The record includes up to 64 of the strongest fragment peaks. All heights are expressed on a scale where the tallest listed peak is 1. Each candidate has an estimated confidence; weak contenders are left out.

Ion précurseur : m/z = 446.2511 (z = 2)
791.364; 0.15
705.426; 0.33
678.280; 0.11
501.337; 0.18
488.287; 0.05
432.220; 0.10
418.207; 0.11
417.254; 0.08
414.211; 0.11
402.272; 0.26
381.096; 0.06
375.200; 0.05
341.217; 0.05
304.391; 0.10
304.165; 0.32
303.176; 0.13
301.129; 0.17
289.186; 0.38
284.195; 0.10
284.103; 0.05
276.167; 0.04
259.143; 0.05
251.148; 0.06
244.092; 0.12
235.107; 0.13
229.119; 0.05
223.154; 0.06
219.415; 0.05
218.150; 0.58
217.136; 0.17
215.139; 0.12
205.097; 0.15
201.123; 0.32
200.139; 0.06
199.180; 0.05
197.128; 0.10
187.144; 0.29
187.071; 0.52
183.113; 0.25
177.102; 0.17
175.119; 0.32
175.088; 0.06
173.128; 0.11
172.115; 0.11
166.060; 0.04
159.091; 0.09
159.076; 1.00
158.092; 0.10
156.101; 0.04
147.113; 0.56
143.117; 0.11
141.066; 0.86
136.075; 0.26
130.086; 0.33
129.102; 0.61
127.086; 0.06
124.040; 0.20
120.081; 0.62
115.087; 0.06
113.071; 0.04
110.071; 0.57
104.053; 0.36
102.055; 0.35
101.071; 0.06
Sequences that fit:
  GEGFVLAAK | almost certain
Modified residues: none
Formula: C41H66N10O12
Monoisotopic mass: 890.4862 Da
Intensity explained: 50%
Protein: Oxidoreductase FAD/NAD(P)-binding domain-containing protein (PCOR1329_LOCUS26958, A0ABN9S6D0)
Residues: 72-80
Neutral mass: 890.488 Da
Residues whose order the peaks leave open: G1-E2
What each peak is:
  102.055 imm(E)
  120.081 imm(F)
  129.102 y1-H2O+
  130.086 y1-NH3+
  147.113 y1+
  159.076 a2+
  187.071 b2+
  200.139 y2-H2O+
  201.123 y2-NH3+
  218.150 y2+
  244.092 b3+
  284.195 internal VLA
  289.186 y3+
  304.165 internal GFV
  402.272 y4+
  501.337 y5+
  705.426 y7+

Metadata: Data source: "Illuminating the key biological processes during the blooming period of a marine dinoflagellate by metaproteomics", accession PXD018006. The sample was prepared from Prorocentrum donghaiense. Experimental condition: material: cells (field phytoplankton); setting: coastal sea, dinoflagellate bloom area; extract: tryptic peptides, high-pH reversed-phase fraction. The protease here was trypsin. Recorded with HCD fragmentation (instrument: Q Exactive HF).